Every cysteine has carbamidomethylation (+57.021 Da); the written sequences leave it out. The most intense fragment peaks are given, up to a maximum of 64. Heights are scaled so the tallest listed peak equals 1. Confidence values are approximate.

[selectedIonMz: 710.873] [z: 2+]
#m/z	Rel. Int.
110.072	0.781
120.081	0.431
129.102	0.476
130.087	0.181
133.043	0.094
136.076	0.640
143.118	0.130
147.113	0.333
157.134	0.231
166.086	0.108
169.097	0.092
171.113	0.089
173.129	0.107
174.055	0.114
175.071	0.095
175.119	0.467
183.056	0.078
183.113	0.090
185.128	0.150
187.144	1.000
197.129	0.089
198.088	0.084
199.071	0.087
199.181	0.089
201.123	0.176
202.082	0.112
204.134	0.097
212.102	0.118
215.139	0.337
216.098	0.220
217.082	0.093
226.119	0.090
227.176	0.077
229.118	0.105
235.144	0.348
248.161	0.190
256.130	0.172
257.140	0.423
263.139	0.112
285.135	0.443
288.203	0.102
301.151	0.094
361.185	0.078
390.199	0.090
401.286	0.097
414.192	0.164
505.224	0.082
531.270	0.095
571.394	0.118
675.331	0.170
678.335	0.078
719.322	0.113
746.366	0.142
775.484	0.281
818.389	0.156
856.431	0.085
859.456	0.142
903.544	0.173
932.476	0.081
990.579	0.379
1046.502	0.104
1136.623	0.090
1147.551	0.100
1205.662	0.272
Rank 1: HFFVVLSEVDTK
Reliability: tentative
Not ruled out: -
Observed mass: 1419.731 Da
Assignments: 110.07 = imm(H), 120.08 = imm(F), 129.10 = y1-H2O+, 130.09 = y1-NH3+, 147.11 = y1+, 248.16 = y2+, 257.14 = a2+, 285.14 = b2+, 414.19 = b3-H2O+, 531.27 = b4+, 678.34 = y6+, 1136.62 = y10+

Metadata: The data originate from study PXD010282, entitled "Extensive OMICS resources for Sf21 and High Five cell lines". Organisms in this study: Spodoptera frugiperda and Trichoplusia ni. The sample: strain: Sf21; material: cells; extract: tryptic peptides, high pH reversed-phase prefractionated; method: MaxQuant Andromeda peak list, HCD FTMS. Cleavage enzyme: trypsin. The software merged each recognised isotope cluster into one peak at charge 1.